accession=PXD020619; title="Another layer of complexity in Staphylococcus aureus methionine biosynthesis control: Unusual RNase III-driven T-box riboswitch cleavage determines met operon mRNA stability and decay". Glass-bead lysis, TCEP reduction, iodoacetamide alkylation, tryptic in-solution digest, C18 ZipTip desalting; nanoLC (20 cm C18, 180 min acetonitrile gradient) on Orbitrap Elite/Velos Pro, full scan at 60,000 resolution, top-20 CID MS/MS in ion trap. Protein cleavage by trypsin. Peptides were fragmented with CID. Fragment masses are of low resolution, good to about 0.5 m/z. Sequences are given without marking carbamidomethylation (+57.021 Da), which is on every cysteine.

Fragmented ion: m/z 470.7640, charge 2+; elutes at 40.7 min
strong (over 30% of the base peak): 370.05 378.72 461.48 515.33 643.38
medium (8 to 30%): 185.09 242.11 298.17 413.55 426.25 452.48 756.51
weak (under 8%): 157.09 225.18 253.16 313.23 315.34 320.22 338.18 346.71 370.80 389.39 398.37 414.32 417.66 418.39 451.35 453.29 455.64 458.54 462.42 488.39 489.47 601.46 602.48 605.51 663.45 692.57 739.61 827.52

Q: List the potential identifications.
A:
1. LALQPNER - firm, 99%

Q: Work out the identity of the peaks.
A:
* 515.33 = y4
* 461.48 = parent-H2O^2
* 378.72 = y6^2
* 370.05 = y6-H2O^2
* 643.38 = y5
* 426.25 = b4
* 756.51 = y6
* 298.17 = b3
* 185.09 = b2
* 827.52 = y7
* 418.39 = y3
* 398.37 = a4

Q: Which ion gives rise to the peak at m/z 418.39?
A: m/z 418.39: y3, the last 3 residues (NER), charge 1+.